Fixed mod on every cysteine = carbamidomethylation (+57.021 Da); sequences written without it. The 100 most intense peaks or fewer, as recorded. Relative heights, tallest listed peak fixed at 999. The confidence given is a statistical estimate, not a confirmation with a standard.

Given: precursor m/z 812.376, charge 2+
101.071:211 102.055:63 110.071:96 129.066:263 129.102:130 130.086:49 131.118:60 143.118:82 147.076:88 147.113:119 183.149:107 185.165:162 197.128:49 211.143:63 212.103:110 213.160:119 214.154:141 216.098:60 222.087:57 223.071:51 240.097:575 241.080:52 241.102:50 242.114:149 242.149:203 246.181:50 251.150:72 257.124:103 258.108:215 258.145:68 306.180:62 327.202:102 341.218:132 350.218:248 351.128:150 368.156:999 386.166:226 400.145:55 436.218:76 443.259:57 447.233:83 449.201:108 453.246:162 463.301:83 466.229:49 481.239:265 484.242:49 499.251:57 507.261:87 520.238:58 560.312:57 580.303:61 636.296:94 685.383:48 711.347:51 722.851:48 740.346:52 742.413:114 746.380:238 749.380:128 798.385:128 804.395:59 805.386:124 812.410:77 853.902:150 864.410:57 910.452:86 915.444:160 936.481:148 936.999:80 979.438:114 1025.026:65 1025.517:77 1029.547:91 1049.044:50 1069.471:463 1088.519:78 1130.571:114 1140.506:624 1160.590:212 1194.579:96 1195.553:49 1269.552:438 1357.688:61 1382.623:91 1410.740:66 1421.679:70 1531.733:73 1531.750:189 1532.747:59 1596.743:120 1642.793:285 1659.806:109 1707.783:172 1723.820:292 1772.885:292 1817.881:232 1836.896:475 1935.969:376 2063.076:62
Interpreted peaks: 1140.51 [y10]; 1069.47 [y9]; 1269.55 [y11]; 746.38 [y7]; 101.07 [Q immonium]; 242.11 [b3]; 1382.62 [y12]; 447.23 [y4]; 102.06 [E immonium]; 560.31 [y5]; 740.35 [y13(2+)]; 466.23 [b5-H2O]; 484.24 [b5]
Plausible peptides: {"SGPLEACYGELGQSR": "99%"}
Modifications: only the fixed ones; Molecular formula: C67H106N20O25S; Calculated mass: 1622.7359 Da; Intensity explained: 18%; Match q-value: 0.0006; Neutral mass: 1622.737 Da; Stretches of unproven order: S1-G2, C7-Y8, G9-E10, G12-R15

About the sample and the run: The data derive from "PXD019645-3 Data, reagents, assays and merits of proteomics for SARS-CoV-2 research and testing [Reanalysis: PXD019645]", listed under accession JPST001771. The sample: material: cells. Peptides were produced with trypsin as the protease. Instrument used: Orbitrap Fusion Lumos.